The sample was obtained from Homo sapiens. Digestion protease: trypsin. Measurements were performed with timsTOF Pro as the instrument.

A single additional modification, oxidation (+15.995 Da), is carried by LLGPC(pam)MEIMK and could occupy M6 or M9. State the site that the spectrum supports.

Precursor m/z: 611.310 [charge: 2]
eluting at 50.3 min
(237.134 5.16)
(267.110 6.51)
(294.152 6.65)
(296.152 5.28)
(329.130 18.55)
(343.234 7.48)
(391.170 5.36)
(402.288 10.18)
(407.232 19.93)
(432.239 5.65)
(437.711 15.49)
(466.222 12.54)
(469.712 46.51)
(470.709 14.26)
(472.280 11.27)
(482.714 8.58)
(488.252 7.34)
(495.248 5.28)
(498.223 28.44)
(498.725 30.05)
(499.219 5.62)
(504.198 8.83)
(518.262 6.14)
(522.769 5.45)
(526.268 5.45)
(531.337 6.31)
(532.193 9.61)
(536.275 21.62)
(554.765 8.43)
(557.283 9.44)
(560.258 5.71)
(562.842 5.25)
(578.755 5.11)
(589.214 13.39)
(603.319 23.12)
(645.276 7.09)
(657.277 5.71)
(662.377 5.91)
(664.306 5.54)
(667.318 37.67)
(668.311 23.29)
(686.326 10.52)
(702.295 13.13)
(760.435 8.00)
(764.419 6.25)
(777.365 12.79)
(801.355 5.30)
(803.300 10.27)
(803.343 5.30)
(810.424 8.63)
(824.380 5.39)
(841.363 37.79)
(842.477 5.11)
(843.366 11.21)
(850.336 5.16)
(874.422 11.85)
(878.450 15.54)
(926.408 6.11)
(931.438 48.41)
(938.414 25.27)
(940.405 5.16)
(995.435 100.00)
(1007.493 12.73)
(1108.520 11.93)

M9 bears the modification, and the peptide is LLGPC(pam)MEIM(ox)K. Ion evidence (y2 at 294.152, y3 at 407.232 and y4 at 536.275) fits M9, not M6.

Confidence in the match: confident, 99%
Fragment matches: y2 (294.152), int GPC(pam) (329.130), y3-CH4SO (343.234), y3 (407.232), y7-CH4SO²⁺ (437.711), y8-CH4SO²⁺ (466.222), y7²⁺ (469.712), y4-CH4SO (472.280), y8²⁺ (498.223), y8²⁺ M+1 (498.725), y4-H2O (518.262), y9-CH4SO²⁺ (522.769), int PC(pam)ME (532.193), y4 (536.275), y9²⁺ (554.765), y5-CH4SO (603.319), int PC(pam)MEI (645.276), y5 (667.318), y6-CH4SO (777.365), y6 (841.363), y7-CH4SO (874.422), y8-CH4SO (931.438), y7 (938.414), y8 (995.435), y9 (1108.520)